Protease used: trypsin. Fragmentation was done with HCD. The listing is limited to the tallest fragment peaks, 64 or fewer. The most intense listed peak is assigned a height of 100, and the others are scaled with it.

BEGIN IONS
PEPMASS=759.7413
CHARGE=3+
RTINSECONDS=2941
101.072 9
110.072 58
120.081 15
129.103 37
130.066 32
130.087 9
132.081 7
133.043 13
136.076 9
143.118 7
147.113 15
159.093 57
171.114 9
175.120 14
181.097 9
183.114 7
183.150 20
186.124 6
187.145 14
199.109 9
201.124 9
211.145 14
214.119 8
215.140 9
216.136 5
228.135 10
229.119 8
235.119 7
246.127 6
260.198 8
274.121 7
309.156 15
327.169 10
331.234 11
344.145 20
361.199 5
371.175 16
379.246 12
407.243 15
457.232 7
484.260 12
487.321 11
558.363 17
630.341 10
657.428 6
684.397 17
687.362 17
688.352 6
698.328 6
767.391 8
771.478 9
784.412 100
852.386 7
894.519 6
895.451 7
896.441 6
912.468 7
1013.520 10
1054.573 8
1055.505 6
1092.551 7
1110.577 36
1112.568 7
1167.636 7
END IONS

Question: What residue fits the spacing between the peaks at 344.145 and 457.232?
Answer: For a gap of 113.087, the match is leucine or isoleucine (L/I), with residue mass 113.084.

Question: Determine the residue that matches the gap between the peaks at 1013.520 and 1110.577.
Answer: They sit 97.057 apart, and that matches proline (P) (residue mass 97.053).

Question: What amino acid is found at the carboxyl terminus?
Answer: R (arginine).

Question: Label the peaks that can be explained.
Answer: y(1)+ +R 175.12, y(2)+ +W 361.20, y(5)+ +PAT 630.34, y(6)+ +G 687.36, y(7)+ +P 784.41, y(8)+ +Q 912.47, y(9)+ +T 1013.52, y(10)+ +P 1110.58, b(2)+ +LD 229.12, b(3)+ +D 344.15, b(4)+ +L 457.23, b(6)+ +KV 684.40, b(8)+ +PI 894.52, b(9)+ +C[+57.0215] 1054.57, b(10)+ +L 1167.64, y(7)-NH3+ 767.39, y(8)-NH3+ 895.45, y(10)-H2O+ 1092.55, a(2)+ 201.12, internal-PT-CO 171.11, internal-PT-H2O 181.10, internal-PI-CO 183.15, internal-PT 199.11, internal-PI 211.15, internal-IC[+57.0215]-CO 246.13, internal-IC[+57.0215] 274.12, internal-PTQ-H2O 309.16, internal-PTQ 327.17, internal-PIC[+57.0215] 371.18, internal-PIC[+57.0215]L 484.26, immonium Q 101.07, immonium C(cam) 133.04, immonium W 159.09

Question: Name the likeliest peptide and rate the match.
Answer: LDDLKVPIC[+57.0215]LPTQPGPATWR (0.99)

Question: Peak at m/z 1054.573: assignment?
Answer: The peak at m/z 1054.573 is the ion b(9)+, which here means the first 9 residues (LDDLKVPIC), charge 1+.

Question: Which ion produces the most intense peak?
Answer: m/z 784.412 is due to y(7)+, that is, the last 7 residues (PGPATWR), charge 1+.

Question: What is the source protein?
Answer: Serine protease 55 (PRSS55, Q6UWB4), residues 168 to 187.